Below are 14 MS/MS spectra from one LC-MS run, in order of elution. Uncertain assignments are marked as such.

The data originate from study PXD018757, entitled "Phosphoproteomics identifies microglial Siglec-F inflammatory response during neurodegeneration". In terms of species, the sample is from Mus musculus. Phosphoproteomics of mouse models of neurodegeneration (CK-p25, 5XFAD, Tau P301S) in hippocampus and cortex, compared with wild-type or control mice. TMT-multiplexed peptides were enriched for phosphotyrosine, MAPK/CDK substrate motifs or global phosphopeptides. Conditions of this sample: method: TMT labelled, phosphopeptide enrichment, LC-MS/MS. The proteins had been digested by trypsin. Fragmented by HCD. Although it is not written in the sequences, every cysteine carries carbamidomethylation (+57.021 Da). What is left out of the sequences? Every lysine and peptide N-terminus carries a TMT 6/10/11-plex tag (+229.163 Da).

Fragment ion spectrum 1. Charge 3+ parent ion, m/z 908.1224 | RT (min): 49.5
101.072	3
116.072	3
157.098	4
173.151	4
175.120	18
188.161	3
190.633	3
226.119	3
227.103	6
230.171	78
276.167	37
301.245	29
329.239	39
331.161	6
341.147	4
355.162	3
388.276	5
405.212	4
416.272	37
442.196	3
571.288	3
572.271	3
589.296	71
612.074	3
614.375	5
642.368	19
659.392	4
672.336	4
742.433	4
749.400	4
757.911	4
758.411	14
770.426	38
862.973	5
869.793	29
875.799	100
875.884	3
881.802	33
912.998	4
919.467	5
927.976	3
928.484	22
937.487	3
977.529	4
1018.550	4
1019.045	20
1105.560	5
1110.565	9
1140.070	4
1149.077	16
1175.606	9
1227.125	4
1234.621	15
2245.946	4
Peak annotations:
  175.120 y1 +R
  276.167 y2 +T
  405.212 y3 +E
  589.296 y5 +PS
  329.239 b1 +V
  416.272 b2 +S
  642.368 b4 +PE
  770.426 b5 +Q
  1110.565 b8 +PQD
  912.998 b12++
  571.288 y5-H2O
  572.271 y5-NH3
  672.336 y6-H3PO4
  757.911 y11-H3PO4++
  927.976 y14-H3PO4++
  977.529 b7-H2O
  1018.550 b14-H3PO4++
  301.245 a1
  388.276 a2
  614.375 a4
  742.433 a5
  226.119 int(QP)
  227.103 int(PE)
  341.147 int(PQD)
  355.162 int(PEQ)
  442.196 int(SPEQ)
  101.072 Imm-Q
  230.171 intact tag
Best candidate: VSPEQPQDQQKTQT(ph)PSETR (0.98)
Backbone bonds with an ion: 10 of 18; From protein: Protein piccolo (Pclo, Q9QYX7); Organism: Mus musculus; Order not fixed by the main ion series: P3-E4, P6-D8, Q9-T12, Q13-T14, P15-S16

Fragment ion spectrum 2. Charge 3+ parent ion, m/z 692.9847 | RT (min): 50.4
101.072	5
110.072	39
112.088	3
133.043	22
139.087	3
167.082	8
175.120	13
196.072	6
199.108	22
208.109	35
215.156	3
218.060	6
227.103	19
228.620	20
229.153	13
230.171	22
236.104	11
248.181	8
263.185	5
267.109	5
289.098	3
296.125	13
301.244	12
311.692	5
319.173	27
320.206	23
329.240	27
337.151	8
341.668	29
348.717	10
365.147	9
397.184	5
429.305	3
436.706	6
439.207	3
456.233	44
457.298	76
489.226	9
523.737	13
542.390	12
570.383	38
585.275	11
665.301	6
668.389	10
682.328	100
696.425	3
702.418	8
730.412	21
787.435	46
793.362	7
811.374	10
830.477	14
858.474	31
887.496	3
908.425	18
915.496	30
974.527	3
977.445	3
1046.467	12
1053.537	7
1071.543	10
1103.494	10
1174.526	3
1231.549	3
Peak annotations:
  175.120 y1 +R
  319.173 y3 +GS
  456.233 y4 +H
  228.620 y4++
  585.275 y5 +E
  682.328 y6 +P
  341.668 y6++
  811.374 y7 +E
  908.425 y8 +P
  329.240 b1 +V
  457.298 b2 +Q
  570.383 b3 +L
  730.412 b4 +C
  787.435 b5 +G
  858.474 b6 +A
  915.496 b7 +G
  439.207 y4-NH3
  665.301 y6-NH3
  793.362 y7-H2O
  397.184 y7-H2O++
  977.445 y9-H3PO4
  489.226 y9-H3PO4++
  1071.543 b9-H3PO4
  301.244 a1
  429.305 a2
  542.390 a3
  702.418 a4
  830.477 a6
  887.496 a7
  199.108 int(PE-CO)
  218.060 int(CG)
  227.103 int(PE)
  267.109 int(EH)
  289.098 int(CGA)
  101.072 Imm-Q
  110.072 Imm-H
  112.088 Imm-R-NH3
  133.043 Imm-C(cam)
  230.171 intact tag
Best candidate: VQLCGAGSS(ph)PEPEHGSR (0.98)
Backbone bonds with an ion: 14 of 16; From protein: Brain-enriched guanylate kinase-associated protein (Begain, Q68EF6); Organism: Mus musculus; Order not fixed by the main ion series: S8-S9, G15-S16

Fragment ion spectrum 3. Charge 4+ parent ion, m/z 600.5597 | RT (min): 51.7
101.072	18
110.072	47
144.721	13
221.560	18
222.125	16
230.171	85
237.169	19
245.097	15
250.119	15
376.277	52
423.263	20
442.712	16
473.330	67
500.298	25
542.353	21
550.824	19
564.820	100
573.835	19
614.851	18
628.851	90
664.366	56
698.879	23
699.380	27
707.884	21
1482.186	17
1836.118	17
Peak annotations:
  376.277 y1 +K
  473.330 y2 +P
  237.169 y2++
  442.712 y5++ +PM(ox)S(ph)
  423.263 b3++ +EKE
  500.298 b5++ +PG
  564.820 b6++ +E
  628.851 b7++ +Q
  664.366 b8++ +A
  707.884 b9++ +S
  542.353 y3-H3PO4
  698.879 b9-H2O++
  245.097 int(PM(ox))
  101.072 Imm-Q
  230.171 intact tag
  699.380 b9-H2O++ isotope
Best candidate: EKEPGEQASTPM(ox)S(ph)PK (0.98)
Backbone bonds with an ion: 9 of 14; From protein: Huntingtin (Htt, P42859); Organism: Mus musculus; Order not fixed by the main ion series: E1-E3, P4-G5, P11-S13

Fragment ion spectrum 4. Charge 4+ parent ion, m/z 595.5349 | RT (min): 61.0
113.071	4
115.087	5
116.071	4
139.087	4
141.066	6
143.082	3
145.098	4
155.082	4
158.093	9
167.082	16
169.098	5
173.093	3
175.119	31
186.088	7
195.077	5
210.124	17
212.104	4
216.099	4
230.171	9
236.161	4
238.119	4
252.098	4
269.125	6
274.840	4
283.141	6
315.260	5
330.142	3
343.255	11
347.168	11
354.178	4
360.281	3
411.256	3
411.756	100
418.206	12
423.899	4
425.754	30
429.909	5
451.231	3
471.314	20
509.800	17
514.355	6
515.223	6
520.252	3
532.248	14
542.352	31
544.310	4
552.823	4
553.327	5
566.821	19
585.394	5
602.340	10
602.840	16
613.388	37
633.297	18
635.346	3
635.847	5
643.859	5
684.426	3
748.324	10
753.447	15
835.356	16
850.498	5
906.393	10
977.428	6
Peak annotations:
  175.119 y1 +R
  347.168 y3 +GD
  418.206 y4 +A
  532.248 y5 +N
  633.297 y6 +T
  748.324 y7 +D
  835.356 y8 +S
  906.393 y9 +A
  977.428 y10 +A
  343.255 b1 +I
  471.314 b2 +Q
  542.352 b3 +A
  613.388 b4 +A
  684.426 b5 +A
  158.093 y1-NH3
  330.142 y3-NH3
  515.223 y5-NH3
  753.447 b6-H3PO4
  850.498 b7-H3PO4
  315.260 a1
  514.355 a3
  585.394 a4
  115.087 int(AA-CO)
  143.082 int(AA)
  145.098 int(AT-CO)
  155.082 int(AT-H2O)
  169.098 int(PA)
  173.093 int(AT)
  186.088 int(AN)
  216.099 int(TN)
  283.141 int(PAN)
  354.178 int(PANA)
  451.231 int(PPANA)
  230.171 intact tag
Best candidate: IQAAAS(ph)PPANATAASDTNAGDR (0.99)
Backbone bonds with an ion: 14 of 21; From protein: Glycogen synthase kinase-3 beta (Gsk3b, Q9WV60); Organism: Mus musculus; Order not fixed by the main ion series: S6-T12, G20-D21

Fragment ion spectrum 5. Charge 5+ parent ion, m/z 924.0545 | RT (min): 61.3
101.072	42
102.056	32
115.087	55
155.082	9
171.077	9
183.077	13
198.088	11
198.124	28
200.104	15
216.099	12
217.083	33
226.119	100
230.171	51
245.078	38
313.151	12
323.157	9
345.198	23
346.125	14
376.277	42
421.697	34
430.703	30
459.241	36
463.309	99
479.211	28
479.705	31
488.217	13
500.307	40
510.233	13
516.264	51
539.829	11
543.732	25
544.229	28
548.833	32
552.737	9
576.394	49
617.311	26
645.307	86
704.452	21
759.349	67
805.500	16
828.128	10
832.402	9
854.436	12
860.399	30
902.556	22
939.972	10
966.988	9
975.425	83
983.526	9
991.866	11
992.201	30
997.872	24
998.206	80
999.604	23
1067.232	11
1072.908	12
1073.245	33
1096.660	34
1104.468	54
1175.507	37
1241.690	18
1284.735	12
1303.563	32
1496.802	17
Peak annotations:
  376.277 y1 +K
  463.309 y2 +S
  576.394 y3 +L
  704.452 y4 +Q
  805.500 y5 +T
  902.556 y6 +P
  999.604 y7 +P
  500.307 y7++
  1096.660 y8 +P
  548.833 y8++
  1284.735 y10 +ST
  345.198 b1 +D
  459.241 b3 +GG
  516.264 b4 +G
  645.307 b5 +E
  759.349 b6 +N
  860.399 b7 +T
  975.425 b8 +D
  1104.468 b9 +E
  1175.507 b10 +A
  1303.563 b11 +Q
  539.829 y8-H2O++
  617.311 a5
  832.402 a7
  198.088 int(NT-H2O)
  198.124 int(QP-CO)
  200.104 int(AQ)
  216.099 int(NT)
  217.083 int(TD)
  226.119 int(QP)
  245.078 int(DE)
  313.151 int(PQS)
  346.125 int(TDE)
  101.072 Imm-Q
  102.056 Imm-E
  230.171 intact tag
Best candidate: DGGGENTDEAQPQPQSQS(ph)PSSNKRPSNSTPPPTQLSK (0.45); alternatively DGGGENTDEAQPQPQS(ph)QSPSSNKRPSNSTPPPTQLSK (0.10); alternatively DGGGENTDEAQPQPQSQSPSSNKRPS(ph)NSTPPPTQLSK (0.10); alternatively DGGGENTDEAQPQPQSQSPS(ph)SNKRPSNSTPPPTQLSK (0.10)
The peaks do not settle the modification site.

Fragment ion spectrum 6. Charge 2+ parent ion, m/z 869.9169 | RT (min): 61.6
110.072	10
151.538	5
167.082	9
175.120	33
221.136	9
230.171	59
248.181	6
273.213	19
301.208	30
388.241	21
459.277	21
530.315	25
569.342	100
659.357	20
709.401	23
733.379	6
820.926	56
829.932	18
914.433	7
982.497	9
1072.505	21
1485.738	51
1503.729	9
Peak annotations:
  175.120 y1 +R
  569.342 y5
  301.208 b1 +A
  388.241 b2 +S
  459.277 b3 +A
  530.315 b4 +A
  659.357 b5 +E
  709.401 y7-H3PO4
  982.497 y10-H3PO4
  1072.505 b10-H3PO4
  273.213 a1
  820.926 parent-H3PO4++
  230.171 intact tag
Best candidate: ASAAEGSEAS(ph)PPSLR (0.98)
Backbone bonds with an ion: 7 of 14; From protein: Kelch repeat and BTB domain-containing protein 11 (Kbtbd11, Q8BNW9); Organism: Mus musculus; Order not fixed by the main ion series: G6-S10, P11-L14

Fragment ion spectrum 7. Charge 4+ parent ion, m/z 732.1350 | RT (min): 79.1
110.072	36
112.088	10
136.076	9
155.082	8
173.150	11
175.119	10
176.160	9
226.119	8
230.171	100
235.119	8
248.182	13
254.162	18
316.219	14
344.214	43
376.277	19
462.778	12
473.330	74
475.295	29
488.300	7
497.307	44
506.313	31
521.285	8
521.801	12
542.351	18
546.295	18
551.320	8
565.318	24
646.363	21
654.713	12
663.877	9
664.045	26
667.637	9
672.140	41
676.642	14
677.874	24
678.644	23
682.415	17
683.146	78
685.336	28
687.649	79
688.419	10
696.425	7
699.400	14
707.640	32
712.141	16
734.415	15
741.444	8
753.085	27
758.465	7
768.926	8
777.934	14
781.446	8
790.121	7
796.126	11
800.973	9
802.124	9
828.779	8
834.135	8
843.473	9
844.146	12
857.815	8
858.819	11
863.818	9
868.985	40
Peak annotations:
  376.277 y1 +K
  473.330 y2 +P
  546.295 y7++
  344.214 b1 +N
  685.336 b4 +PED
  521.801 b5++ +K
  565.318 b6++ +S
  677.874 b8++ +PQ
  734.415 b9++ +L
  777.934 b10++ +S
  542.351 y3-H3PO4
  497.307 y7-H3PO4++
  768.926 b10-H2O++
  868.985 b12-H3PO4++
  316.219 a1
  707.640 parent-H3PO4++++
  112.088 Imm-R-NH3
  230.171 intact tag
Best candidate: NPEDKSPQLSLS(ph)PRPTS(ph)PK (0.95)
Backbone bonds with an ion: 10 of 18; From protein: Protein Wiz (Wiz, O88286); Organism: Mus musculus; Order not fixed by the main ion series: P2-D4, P7-Q8, L11-S12, P13-S17

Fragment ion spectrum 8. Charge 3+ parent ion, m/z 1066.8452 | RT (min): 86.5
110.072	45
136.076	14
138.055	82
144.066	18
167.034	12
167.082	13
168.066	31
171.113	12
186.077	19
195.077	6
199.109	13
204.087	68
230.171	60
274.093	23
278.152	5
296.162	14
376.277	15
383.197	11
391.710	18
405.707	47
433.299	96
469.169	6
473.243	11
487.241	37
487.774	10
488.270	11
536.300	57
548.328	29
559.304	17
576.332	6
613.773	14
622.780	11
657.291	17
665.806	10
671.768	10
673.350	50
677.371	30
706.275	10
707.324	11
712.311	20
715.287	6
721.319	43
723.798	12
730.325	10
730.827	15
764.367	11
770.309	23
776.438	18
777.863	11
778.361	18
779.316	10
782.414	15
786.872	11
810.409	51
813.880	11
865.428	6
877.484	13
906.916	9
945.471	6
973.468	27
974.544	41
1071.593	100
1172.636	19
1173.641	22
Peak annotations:
  376.277 y1 +K
  433.299 y2 +G
  548.328 y3 +D
  677.371 y4 +E
  776.438 y5 +V
  877.484 y6 +T
  974.544 y7 +P
  487.774 y7++
  1071.593 y8 +P
  536.300 y8++
  1172.636 y9 +T
  488.270 b3 +NSG
  559.304 b4 +A
  673.350 b5 +N
  810.409 b6 +H
  405.707 b6++
  973.468 b7 +Y
  487.241 b7++
  671.768 b10++ +SS(ph)D
  715.287 b11++ +S
  779.316 b12++ +Q
  622.780 b10-H3PO4++
  706.275 b11-H2O++
  730.325 b12-H3PO4++
  770.309 b12-H2O++
  786.872 b13-H3PO4++
  782.414 a6
  945.471 a7
  171.113 int(TP-CO)
  199.109 int(TP)
  278.152 int(TPP-H2O)
  296.162 int(TPP)
  110.072 Imm-H
  136.076 Imm-Y
  230.171 intact tag
  730.827 b12-H3PO4++ isotope
  1173.641 y9 isotope
Best candidate: NSGANHYSS(ph)DSQLAEGVTPPTVEDGK (0.50); alternatively NSGANHYS(ph)SDSQLAEGVTPPTVEDGK (0.45)
The peaks do not settle the modification site.
From protein: Ankyrin repeat domain-containing protein 34B (Ankrd34b, Q3UUF8); Organism: Mus musculus

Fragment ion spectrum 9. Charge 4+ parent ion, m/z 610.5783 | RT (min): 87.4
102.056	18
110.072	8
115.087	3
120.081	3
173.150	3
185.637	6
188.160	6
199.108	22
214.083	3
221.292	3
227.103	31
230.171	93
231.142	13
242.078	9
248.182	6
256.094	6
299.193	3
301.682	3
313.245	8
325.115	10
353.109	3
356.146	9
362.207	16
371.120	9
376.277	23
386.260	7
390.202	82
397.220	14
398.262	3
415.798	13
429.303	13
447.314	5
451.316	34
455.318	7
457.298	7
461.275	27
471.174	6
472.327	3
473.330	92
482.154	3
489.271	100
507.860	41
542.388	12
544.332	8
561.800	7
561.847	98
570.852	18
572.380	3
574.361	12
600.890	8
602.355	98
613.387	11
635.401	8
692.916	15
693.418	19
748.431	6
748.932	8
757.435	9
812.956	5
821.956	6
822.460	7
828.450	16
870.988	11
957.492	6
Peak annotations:
  376.277 y1 +K
  473.330 y2 +P
  415.798 y3++ +K
  451.316 y4++ +A
  507.860 y5++ +L
  572.380 y6++ +E
  600.890 y7++ +G
  390.202 b1 +C
  489.271 b2 +V
  602.355 b3 +L
  828.450 b5 +PE
  957.492 b6 +E
  455.318 y2-H2O
  635.401 y8-H3PO4++
  692.916 y9-H3PO4++
  757.435 y10-H3PO4++
  821.956 y11-H3PO4++
  362.207 a1
  461.275 a2
  574.361 a3
  199.108 int(PE-CO)
  227.103 int(PE)
  356.146 int(PEE)
  429.303 int(AK)
  471.174 int(PEED)
  542.388 int(LAK)
  102.056 Imm-E
  230.171 intact tag
  693.418 y9-H3PO4++ isotope
  822.460 y11-H3PO4++ isotope
Best candidate: CVLPEEDS(ph)GELAKPK (0.99)
Backbone bonds with an ion: 12 of 14; From protein: Serine-threonine kinase receptor-associated protein (Strap, Q9Z1Z2); Organism: Mus musculus; Order not fixed by the main ion series: P4-E5, D7-S8

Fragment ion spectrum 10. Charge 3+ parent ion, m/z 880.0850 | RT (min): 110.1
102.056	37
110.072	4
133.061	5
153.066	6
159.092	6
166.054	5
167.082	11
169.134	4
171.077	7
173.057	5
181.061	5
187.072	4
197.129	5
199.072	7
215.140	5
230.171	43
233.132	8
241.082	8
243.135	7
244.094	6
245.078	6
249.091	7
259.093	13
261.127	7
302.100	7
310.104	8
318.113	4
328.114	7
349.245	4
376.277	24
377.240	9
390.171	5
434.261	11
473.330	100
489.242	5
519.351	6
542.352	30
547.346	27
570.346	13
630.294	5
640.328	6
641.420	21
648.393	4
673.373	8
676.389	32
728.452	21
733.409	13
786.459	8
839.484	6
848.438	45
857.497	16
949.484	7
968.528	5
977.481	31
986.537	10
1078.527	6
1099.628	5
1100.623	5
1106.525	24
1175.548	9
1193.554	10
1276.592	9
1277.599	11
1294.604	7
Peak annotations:
  376.277 y1 +K
  473.330 y2 +P
  640.328 y3 +S(ph)
  377.240 b1 +F
  434.261 b2 +G
  547.346 b3 +L
  676.389 b4 +E
  733.409 b5 +G
  848.438 b6 +D
  977.481 b7 +E
  1106.525 b8 +E
  1193.554 b9 +S
  1294.604 b10 +T
  542.352 y3-H3PO4
  641.420 y4-H3PO4
  728.452 y5-H3PO4
  857.497 y6-H3PO4
  986.537 y7-H3PO4
  1099.628 y8-H3PO4
  1175.548 b9-H2O
  1276.592 b10-H2O
  349.245 a1
  519.351 a3
  648.393 a4
  949.484 a7
  1078.527 a8
  173.057 int(GD)
  187.072 int(EG)
  215.140 int(LE-CO)
  233.132 int(M(ox)L-CO)
  241.082 int(EE-H2O)
  243.135 int(LE)
  245.078 int(DE)
  249.091 int(TM(ox))
  259.093 int(EE)
  261.127 int(M(ox)L)
  302.100 int(EGD)
  390.171 int(M(ox)LE)
  102.056 Imm-E
  230.171 intact tag
  1100.623 y8-H3PO4 isotope
  1277.599 b10-H2O isotope
Best candidate: FGLEGDEESTM(ox)LEESVS(ph)PK (0.99)
Backbone bonds with an ion: 13 of 18; From protein: Talin-2 (Tln2, Q71LX4); Organism: Mus musculus; Order not fixed by the main ion series: M11-V16

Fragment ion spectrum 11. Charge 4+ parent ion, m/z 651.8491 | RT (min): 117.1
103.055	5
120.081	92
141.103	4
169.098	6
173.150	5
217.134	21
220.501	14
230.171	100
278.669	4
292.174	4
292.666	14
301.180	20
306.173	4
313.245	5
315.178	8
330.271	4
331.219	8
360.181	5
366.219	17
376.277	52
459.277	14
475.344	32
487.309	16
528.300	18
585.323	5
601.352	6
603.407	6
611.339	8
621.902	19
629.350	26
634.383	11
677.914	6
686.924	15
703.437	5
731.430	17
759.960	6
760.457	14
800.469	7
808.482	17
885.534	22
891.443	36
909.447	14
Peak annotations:
  376.277 y1 +K
  475.344 y2 +V
  603.407 y3 +Q
  885.534 y6 +PAN
  621.902 y7++ +K
  759.960 y9++ +FE
  808.482 y10++ +P
  331.219 b1 +T
  459.277 b2 +Q
  677.914 y8-NH3++
  528.300 b3-H3PO4
  629.350 b4-H3PO4
  891.443 b6-H3PO4
  141.103 int(PA-CO)
  169.098 int(PA)
  487.309 int(EK)
  731.430 int(PFEK)
  120.081 Imm-F
  230.171 intact tag
Best candidate: TQS(ph)TFDPFEKPANQVK (0.85); alternatively TQST(ph)FDPFEKPANQVK (0.10)
The peaks do not settle the modification site.
Backbone bonds with an ion: 9 of 15; From protein: Cyclin-dependent kinase 14 (Cdk14, O35495); Organism: Mus musculus; Order not fixed by the main ion series: S3-D6, F8-E9, P11-N13

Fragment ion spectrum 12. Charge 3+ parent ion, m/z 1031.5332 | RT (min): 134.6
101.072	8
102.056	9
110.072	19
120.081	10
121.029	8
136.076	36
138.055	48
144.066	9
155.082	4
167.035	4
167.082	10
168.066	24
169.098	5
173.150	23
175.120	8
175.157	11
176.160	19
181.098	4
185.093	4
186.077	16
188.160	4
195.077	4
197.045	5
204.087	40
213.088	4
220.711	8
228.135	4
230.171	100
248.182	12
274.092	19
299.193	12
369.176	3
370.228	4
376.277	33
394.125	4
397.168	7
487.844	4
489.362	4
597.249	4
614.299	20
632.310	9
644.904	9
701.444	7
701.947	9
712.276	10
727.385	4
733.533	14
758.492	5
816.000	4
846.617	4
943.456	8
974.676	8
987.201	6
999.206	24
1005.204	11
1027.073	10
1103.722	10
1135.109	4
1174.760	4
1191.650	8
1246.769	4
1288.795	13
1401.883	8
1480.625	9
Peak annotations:
  376.277 y1 +K
  733.533 y2 +K
  846.617 y3 +L
  974.676 y4 +Q
  487.844 y4++
  1103.722 y5 +E
  1174.760 y6 +A
  1288.795 y7 +N
  644.904 y7++
  1401.883 y8 +L
  701.444 y8++
  397.168 b1 +S(ph)
  597.249 b3 +AE
  712.276 b4 +D
  370.228 b2-H3PO4
  614.299 b4-H3PO4
  727.385 b5-H3PO4
  943.456 b7-H3PO4
  1480.625 b12-H3PO4
  369.176 a1
  394.125 int(YDD)
  101.072 Imm-Q
  102.056 Imm-E
  136.076 Imm-Y
  230.171 intact tag
  701.947 y8++ isotope
Best candidate: S(ph)AEDLTDGSYDDILNAEQLKK (0.99)
Backbone bonds with an ion: 11 of 20; From protein: Armadillo repeat-containing protein 10 (Armc10, Q9D0L7); Organism: Mus musculus; Order not fixed by the main ion series: A2-E3, L5-I13

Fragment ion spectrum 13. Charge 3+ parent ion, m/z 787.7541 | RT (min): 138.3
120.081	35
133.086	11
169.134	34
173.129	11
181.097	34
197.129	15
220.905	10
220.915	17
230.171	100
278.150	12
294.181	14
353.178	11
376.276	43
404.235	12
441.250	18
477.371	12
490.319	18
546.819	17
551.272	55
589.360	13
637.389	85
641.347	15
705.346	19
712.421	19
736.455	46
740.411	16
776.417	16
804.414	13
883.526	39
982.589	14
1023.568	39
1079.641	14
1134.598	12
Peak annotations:
  376.276 y1 +K
  490.319 y2 +N
  637.389 y3 +F
  736.455 y4 +V
  883.526 y5 +F
  982.589 y6 +V
  1079.641 y7 +P
  404.235 b2 +SS
  551.272 b3 +M(ox)
  705.346 b5 +PG
  804.414 b6 +V
  641.347 b5-CH4SO
  740.411 b6-CH4SO
  776.417 a6
  169.134 int(PV-CO)
  197.129 int(PV)
  294.181 int(PPV)
  441.250 int(PPVF)
  120.081 Imm-F
  230.171 intact tag
Best candidate: SSM(ox)PGVSLT(ph)PPVFVFNK (0.55); alternatively SSM(ox)PGVS(ph)LTPPVFVFNK (0.45)
The peaks do not settle the modification site.
From protein: Transmembrane and coiled-coil domain protein 3 (Tmcc3, Q8R310); Organism: Mus musculus

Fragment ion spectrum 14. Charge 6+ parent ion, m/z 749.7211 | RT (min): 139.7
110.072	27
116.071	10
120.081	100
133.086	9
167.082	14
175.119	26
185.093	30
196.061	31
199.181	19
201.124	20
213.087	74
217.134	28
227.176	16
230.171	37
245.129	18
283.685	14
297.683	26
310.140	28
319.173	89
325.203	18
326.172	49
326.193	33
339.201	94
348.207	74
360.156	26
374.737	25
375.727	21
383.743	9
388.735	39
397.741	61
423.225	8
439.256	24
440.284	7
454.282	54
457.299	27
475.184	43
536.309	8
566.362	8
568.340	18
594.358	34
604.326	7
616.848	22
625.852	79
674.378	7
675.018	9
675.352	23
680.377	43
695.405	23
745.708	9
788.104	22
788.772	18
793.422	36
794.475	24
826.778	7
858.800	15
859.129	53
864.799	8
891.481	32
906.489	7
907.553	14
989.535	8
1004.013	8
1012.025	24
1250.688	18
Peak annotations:
  175.119 y1 +R
  319.173 y3 +SG
  680.377 y10++
  793.422 y12++ +PE
  457.299 b2 +IN
  594.358 b3 +H
  297.683 b3++
  695.405 b4 +T
  348.207 b4++
  794.475 b5 +V
  397.741 b5++
  907.553 b6 +I
  454.282 b6++
  568.340 b8++ +LD
  1250.688 b9 +D
  625.852 b9++
  674.378 b10++ +P
  1012.025 y16-H3PO4++
  339.201 b4-H2O++
  388.735 b5-H2O++
  616.848 b9-H2O++
  566.362 a3
  185.093 int(DP-CO)
  199.181 int(IL-CO)
  201.124 int(TV)
  213.087 int(DP)
  217.134 int(PF-CO)
  227.176 int(IL)
  245.129 int(PF)
  310.140 int(DPP)
  326.172 int(PDL)
  360.156 int(DPF)
  423.225 int(PPDL)
  439.256 int(PDLL)
  475.184 int(DDPF)
  536.309 int(PPDLL)
  110.072 Imm-H
  120.081 Imm-F
  230.171 intact tag
Best candidate: INHTVILDDPFDDPPDLLIPDRS(ph)PEPTKEQLDSGR (0.90)
Backbone bonds with an ion: 12 of 34; From protein: Peptidyl-prolyl cis-trans isomerase-like 4 (Ppil4, Q9CXG3); Organism: Mus musculus; Order not fixed by the main ion series: I1-N2, L7-D8, F11-S23, P24-E25, P26-D32, S33-G34